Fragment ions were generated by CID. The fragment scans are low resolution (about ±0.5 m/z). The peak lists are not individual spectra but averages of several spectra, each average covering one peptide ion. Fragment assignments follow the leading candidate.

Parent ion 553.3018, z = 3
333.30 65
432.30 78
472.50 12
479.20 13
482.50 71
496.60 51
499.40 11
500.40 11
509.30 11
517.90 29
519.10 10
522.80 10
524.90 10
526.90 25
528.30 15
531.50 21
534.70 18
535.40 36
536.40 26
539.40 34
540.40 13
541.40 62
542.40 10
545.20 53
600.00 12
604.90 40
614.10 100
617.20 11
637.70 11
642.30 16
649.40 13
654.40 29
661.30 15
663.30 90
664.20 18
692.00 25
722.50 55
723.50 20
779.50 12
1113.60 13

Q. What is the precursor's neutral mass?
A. The m/z less the proton mass (1.00728), all multiplied by 3, is 1656.884 Da.

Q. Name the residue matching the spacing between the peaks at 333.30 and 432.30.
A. The match is valine (V): gap 99.00, residue mass 99.07.

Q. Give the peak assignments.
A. y3 = 333.30 | y4 = 432.30 | y5 = 545.20 | y9++ = 479.20 | y10++ = 522.80 | y13++ = 722.50 | b10 = 1113.60 | b11++ = 614.10 | b12++ = 663.30 | b13++ = 692.00 | y5-NH3 = 528.30

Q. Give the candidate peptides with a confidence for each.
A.
1) TIHVYSPDSLIVGTR 0.99

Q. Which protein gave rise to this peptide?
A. Universal stress protein A family protein C25B2.10 (SPBC25B2.10, O74782), residues 231 to 245.

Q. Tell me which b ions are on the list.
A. b10, b11, b12 and b13.

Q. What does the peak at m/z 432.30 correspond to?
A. m/z 432.30 is assigned as y4, that is, the last 4 residues (VGTR), charge 1+.